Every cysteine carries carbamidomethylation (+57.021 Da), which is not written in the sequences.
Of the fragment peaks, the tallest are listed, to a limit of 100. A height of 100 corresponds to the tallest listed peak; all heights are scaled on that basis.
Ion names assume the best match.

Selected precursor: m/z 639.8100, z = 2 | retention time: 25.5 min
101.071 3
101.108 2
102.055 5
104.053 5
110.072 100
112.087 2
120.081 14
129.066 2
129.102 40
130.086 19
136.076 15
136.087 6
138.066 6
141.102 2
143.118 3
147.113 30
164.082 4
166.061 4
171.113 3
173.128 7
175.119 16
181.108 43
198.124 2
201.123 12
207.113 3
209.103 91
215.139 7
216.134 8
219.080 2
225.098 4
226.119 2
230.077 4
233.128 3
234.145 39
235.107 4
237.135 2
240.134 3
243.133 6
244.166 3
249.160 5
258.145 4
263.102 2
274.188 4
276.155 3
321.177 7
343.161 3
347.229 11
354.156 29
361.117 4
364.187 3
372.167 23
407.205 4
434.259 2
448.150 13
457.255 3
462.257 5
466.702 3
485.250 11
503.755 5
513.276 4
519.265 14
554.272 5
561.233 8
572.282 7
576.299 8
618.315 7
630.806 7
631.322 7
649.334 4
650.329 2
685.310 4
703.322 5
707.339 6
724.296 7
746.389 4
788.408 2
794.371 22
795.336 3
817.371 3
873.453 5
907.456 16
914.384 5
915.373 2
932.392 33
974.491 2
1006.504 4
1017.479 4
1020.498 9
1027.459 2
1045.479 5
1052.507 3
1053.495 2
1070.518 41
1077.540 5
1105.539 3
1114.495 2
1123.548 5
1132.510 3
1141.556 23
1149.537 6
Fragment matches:
y1 +K: 147.113
y2 +S: 234.145
y3 +I: 347.229
y4 +D: 462.257
y5 +N: 576.299
y6 +M: 707.339
y7 +S: 794.371
y8 +L: 907.456
y9 +Y: 1070.518
y10 +A: 1141.556
b2 +HA: 209.103
b3 +Y: 372.167
b4 +L: 485.250
b5 +S: 572.282
b6 +M: 703.322
b7 +N: 817.371
b8 +D: 932.392
b8++: 466.702
b9 +I: 1045.479
b10 +S: 1132.510
y1-H2O: 129.102
y1-NH3: 130.086
y2-H2O: 216.134
y9-H2O: 1052.507
y9-NH3: 1053.495
y10-H2O: 1123.548
b3-H2O: 354.156
b5-H2O: 554.272
b6-H2O: 685.310
b6-H2O++: 343.161
b8-H2O: 914.384
b8-NH3: 915.373
b9-H2O: 1027.459
b10-H2O: 1114.495
a2: 181.108
a4: 457.255
a9: 1017.479
precursor-H2O++: 630.806
LS-CO internal: 173.128
LS internal: 201.123
AY-CO internal: 207.113
SM internal: 219.080
ND internal: 230.077
AY internal: 235.107
MND internal: 361.117
YLS internal: 364.187
SMND internal: 448.150
imm K: 101.108
imm M: 104.053
imm H: 110.072
imm Y: 136.076
Potential peptides:
1. HAYLSMNDISK	firm
Formula: C55H87N15O18S; Intensity explained: 76%; Backbone bonds with an ion: 10 of 10; Order taken from the database: none

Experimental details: Enzymatic digestion was performed using trypsin. The spectra were recorded on Q Exactive HF-X.